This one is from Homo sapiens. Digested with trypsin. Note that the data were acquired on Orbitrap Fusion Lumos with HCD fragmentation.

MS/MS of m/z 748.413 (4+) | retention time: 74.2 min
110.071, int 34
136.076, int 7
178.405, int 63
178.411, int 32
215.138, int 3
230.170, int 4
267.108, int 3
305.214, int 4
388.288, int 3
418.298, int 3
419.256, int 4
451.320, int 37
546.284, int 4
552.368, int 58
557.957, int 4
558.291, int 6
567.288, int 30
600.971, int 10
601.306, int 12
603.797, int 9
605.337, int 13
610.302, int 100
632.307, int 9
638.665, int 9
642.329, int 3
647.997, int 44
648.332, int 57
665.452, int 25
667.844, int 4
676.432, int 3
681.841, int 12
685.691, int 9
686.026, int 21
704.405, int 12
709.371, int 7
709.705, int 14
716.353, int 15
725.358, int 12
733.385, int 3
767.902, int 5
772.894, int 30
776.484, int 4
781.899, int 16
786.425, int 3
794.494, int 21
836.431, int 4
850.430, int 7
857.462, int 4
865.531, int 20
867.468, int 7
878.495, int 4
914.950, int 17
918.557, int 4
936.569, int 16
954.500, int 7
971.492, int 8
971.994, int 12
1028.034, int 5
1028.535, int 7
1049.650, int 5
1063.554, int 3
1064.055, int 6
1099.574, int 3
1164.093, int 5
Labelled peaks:
110.071,imm. H
136.076,imm. Y
215.138,internal LT
267.108,internal HE
305.214,intact tag
419.256,b1
451.320,y1
546.284,b6++
552.368,y2
567.288,b12+++
603.797,b7++
605.337,b2
610.302,b13+++
632.307,b8++
647.997,b14+++
648.332,b14+++ M+1
665.452,y3
681.841,b9++
685.691,b15+++
686.026,b15+++ M+1
704.405,b3
709.371,b16+++
709.705,b16+++ M+1
716.353,b10-H2O++
725.358,b10++
772.894,b11-H2O++
776.484,y4-H2O
781.899,b11++
794.494,y4
850.430,b12++
865.531,y5
867.468,b4
914.950,b13++
918.557,y6-H2O
936.569,y6
954.500,b5
971.492,b14++
971.994,b14++ M+1
1028.034,b15++
1028.535,b15++ M+1
1049.650,y7
1063.554,b16++
1064.055,b16++ M+1
First choice: [TMTpro]-NWVYSHDGVSLHELLAAELTK[TMTpro]
Conf.: very high
PTMs: a TMTpro tag on the N-terminus and a TMTpro tag on K21 | Chemical formula: C124[13C]14H214N30[15N]4O39 | Theoretical neutral mass: 2989.6159 Da | Bonds covered: 20 of 20 | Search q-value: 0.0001